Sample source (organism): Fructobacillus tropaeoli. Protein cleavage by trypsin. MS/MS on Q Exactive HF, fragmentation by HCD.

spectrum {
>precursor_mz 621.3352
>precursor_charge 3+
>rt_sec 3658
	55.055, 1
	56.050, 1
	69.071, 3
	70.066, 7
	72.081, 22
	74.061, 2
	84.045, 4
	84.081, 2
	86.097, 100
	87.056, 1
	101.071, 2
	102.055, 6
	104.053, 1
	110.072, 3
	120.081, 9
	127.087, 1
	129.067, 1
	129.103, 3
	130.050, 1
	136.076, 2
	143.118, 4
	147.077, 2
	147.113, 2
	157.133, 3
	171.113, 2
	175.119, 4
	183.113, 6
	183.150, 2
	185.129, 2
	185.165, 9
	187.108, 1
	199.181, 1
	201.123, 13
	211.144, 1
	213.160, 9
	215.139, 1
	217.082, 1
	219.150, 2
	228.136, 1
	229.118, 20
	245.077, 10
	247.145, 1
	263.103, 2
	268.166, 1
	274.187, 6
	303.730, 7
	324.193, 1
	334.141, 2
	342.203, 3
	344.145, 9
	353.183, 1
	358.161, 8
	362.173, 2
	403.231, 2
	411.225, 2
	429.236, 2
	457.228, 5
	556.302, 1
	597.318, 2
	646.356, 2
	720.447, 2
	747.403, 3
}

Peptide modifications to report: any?
Modifications to report: none.

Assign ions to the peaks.
y1 at 175.119, y2 at 274.187, y3 at 403.231, y5 at 646.356, y6 at 747.403, y10²⁺ at 597.318, b2 at 229.118, b3 at 358.161, b4 at 457.228, a2 at 201.123, a4 at 429.236, internal AL-CO at 157.133, internal AL at 185.129, internal VL-CO at 185.165, internal VL at 213.160, internal LT at 215.139, internal DE-CO at 217.082, internal VF-CO at 219.150, internal DE at 245.077, internal VF at 247.145, internal FD at 263.103, internal EVL-H2O at 324.193, internal FDA at 334.141, internal EVL at 342.203, internal DEV at 344.145, internal VFD at 362.173, V immonium at 72.081, T immonium at 74.061, E-H2O immonium at 84.045, K-NH3 immonium at 84.081, L/I immonium at 86.097, E immonium at 102.055, F immonium at 120.081

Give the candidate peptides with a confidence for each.
* IDEVLVFDALTKDEVR: 99%

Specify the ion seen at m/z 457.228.
The peak at m/z 457.228 is assigned to b4, which represents the first 4 residues (IDEV), charge 1+.

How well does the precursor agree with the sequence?
The m/z calculates to 621.3350, so the error is +0.3 ppm.